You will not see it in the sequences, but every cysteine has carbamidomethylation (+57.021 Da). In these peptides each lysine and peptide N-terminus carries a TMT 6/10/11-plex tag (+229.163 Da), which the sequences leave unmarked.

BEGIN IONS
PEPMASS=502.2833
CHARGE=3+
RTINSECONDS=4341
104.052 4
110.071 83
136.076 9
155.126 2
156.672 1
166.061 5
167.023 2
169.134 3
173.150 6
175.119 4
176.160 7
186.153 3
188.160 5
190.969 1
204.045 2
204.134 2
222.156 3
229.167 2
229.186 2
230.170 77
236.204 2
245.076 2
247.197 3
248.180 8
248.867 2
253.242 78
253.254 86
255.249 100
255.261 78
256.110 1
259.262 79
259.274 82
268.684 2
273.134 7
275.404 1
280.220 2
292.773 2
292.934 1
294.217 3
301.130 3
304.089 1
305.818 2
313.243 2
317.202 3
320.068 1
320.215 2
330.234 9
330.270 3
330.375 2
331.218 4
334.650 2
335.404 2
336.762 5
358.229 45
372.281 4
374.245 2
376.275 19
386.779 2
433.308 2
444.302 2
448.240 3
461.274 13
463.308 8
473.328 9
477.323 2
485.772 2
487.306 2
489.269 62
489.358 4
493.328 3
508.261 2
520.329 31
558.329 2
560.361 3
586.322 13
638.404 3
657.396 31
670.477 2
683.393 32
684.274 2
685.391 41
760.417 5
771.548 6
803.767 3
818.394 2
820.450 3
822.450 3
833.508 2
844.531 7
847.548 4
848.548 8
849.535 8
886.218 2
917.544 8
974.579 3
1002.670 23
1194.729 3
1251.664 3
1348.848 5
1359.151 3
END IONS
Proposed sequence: QMPVHYGSK (0.99)
Chemical formula: C62[13C]8H111N15[15N]2O17S; Mass error: +0.5 ppm; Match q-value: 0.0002; Protein: 2-oxoisovalerate dehydrogenase subunit alpha (MGAL_10B037925, A0A8B6FVV4); Residues: 173-181; Order not fixed by the main ion series: none
Labelled peaks:
m/z 104.05: imm(M)
m/z 110.07: imm(H)
m/z 136.08: imm(Y)
m/z 230.17: cleaved tag
m/z 330.23: a1
m/z 358.23: b1
m/z 376.28: y1
m/z 461.27: a2
m/z 463.31: y2
m/z 489.27: b2
m/z 520.33: y3
m/z 558.33: a3
m/z 586.32: b3
m/z 657.40: a4
m/z 683.39: y4
m/z 685.39: b4
m/z 820.45: y5
m/z 822.45: b5

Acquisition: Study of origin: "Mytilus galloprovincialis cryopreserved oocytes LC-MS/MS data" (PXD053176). Derived from Mytilus galloprovincialis. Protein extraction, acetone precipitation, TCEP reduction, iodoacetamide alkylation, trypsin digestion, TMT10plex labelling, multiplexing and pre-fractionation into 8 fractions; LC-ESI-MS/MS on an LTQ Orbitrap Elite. Proteolysis was carried out with trypsin. Instrument of acquisition: LTQ Orbitrap Elite.